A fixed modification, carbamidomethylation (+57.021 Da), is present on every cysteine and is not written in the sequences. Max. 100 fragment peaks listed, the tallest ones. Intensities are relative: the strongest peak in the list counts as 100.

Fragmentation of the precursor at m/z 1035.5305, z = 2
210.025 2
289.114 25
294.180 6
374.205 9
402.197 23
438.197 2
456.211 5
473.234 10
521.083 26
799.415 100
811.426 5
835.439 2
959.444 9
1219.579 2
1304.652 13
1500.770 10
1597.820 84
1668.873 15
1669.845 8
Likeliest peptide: SSNIAPPALFIGDSKYDFK
P(correct): 90%
Lower-ranked matches: none in contention
Mods: none
Molecular formula: C96H144N22O29
Precursor error: -0.2 ppm
Explained intensity: 83%
Cleavages seen: 6 of 18
Protein: phosphoglycolate phosphatase (PP_1789, Q88LY7)
Position in protein: 162-180
Protein's organism: Pseudomonas putida
Precursor neutral mass: 2069.046 Da
Fragment assignments: 289.114 -> b3 | 294.180 -> y2 | 374.205 -> a4 | 402.197 -> b4 | 456.211 -> b5-NH3 | 473.234 -> b5 | 799.415 -> y14^2 | 959.444 -> y8 | 1500.770 -> y13 | 1597.820 -> y14 | 1668.873 -> y15

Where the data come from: The sample material stems from Pseudomonas putida KT2440. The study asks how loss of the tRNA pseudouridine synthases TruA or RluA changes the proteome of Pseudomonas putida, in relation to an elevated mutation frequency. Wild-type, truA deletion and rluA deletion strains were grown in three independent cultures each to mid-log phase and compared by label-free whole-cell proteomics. Experimental condition: strain: PaW85 (KT2440 isogenic); material: whole cells; genotype: truA deletion; medium: M9 glucose + casamino acids; time: mid-log phase. Protein cleavage by trypsin. Recorded on LTQ Orbitrap XL.